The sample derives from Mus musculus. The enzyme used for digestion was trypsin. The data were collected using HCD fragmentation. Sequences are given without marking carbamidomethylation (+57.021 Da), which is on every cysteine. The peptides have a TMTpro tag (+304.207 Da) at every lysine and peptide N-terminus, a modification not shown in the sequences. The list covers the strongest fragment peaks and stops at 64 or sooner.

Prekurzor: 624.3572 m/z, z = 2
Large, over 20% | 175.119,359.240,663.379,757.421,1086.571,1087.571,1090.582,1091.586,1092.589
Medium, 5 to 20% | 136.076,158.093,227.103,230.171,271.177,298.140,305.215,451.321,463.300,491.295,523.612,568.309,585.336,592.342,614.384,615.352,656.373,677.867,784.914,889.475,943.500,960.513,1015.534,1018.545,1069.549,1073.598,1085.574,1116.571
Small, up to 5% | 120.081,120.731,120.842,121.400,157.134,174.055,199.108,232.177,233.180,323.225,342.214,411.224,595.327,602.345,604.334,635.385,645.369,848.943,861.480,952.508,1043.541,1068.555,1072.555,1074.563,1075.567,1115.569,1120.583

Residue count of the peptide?
8 amino acid residues.

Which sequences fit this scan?
WTAPEALR, probability 95%

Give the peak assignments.
y1-NH3	158.093
y1	175.119
y2-NH3	271.177
internal APE	298.140
intact tag	305.215
y3-NH3	342.214
y3	359.240
internal PEAL	411.224
a1	463.300
b1	491.295
y5-NH3	568.309
y5	585.336
b2	592.342
parent-H2O^2+	615.352
a3	635.385
b3-H2O	645.369
y6	656.373
b3	663.379
y7	757.421
a5	861.480
b5	889.475
b6	960.513
b7	1073.598

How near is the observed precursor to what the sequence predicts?
Theoretical m/z = 624.3570, thus error = +0.3 ppm.